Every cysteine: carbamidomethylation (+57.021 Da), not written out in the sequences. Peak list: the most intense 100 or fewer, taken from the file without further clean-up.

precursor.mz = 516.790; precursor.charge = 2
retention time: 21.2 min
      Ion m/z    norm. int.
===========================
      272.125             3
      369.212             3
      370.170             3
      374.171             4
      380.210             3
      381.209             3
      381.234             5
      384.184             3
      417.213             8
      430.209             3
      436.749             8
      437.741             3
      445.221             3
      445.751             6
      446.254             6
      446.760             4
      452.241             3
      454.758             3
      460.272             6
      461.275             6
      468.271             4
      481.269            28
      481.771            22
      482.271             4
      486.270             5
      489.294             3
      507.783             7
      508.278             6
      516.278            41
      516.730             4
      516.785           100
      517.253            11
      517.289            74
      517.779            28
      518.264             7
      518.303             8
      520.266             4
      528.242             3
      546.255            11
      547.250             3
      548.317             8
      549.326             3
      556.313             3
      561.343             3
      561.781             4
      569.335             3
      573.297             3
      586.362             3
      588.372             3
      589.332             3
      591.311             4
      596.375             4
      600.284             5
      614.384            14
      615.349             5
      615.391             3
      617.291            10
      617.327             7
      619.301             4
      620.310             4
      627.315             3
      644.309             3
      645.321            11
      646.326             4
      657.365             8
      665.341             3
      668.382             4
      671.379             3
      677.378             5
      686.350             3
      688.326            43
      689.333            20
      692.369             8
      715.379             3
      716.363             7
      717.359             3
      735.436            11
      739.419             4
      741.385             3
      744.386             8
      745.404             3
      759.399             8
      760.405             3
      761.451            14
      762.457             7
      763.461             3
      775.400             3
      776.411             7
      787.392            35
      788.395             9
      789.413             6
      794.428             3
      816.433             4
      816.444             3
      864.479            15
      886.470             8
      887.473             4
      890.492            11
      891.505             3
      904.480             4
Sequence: none found
Neutral mass: 1031.565 Da

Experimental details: The sample was taken from Flavobacterium sp. F52. Conditions of this sample: strain: DSM2064 (UW101); material: whole cells; medium: minimal A medium with glucose. Proteins were proteolysed with trypsin. Run on Orbitrap Fusion.